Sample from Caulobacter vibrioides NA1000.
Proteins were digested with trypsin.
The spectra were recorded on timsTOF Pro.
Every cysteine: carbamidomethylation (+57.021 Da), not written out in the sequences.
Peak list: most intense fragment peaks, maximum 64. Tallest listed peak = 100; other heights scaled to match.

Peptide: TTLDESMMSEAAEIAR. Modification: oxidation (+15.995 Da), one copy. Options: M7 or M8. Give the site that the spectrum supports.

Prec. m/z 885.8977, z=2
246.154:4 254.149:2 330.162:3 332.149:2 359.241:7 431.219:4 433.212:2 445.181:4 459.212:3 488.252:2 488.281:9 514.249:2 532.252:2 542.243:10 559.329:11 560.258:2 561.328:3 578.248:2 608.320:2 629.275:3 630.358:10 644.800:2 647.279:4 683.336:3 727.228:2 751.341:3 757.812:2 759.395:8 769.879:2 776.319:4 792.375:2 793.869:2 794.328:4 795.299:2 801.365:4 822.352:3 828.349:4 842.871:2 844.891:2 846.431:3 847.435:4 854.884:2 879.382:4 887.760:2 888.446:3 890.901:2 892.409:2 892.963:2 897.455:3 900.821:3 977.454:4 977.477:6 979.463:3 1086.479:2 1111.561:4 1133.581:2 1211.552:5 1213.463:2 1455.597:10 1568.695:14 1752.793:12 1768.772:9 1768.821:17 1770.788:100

The fragment evidence, b7 at 794.328 and y9 at 977.477, agrees with M7 but not with M8. The modification is placed on M7, which gives TTLDESM(ox)MSEAAEIAR.

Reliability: 0.99
Assignments: y2 246.154 | y3 359.241 | y4 488.281 | y5 559.329 | y6 630.358 | y7 759.395 | y8 846.431 | y9 977.477 | y11 1211.552 | y13 1455.597 | y14 1568.695 | b4 431.219 | b5 560.258 | b6 647.279 | b7 794.328 | b5-H2O 542.243 | b6-H2O 629.275 | b7-H2O 776.319 | precursor 1770.788 | internal TLDE 459.212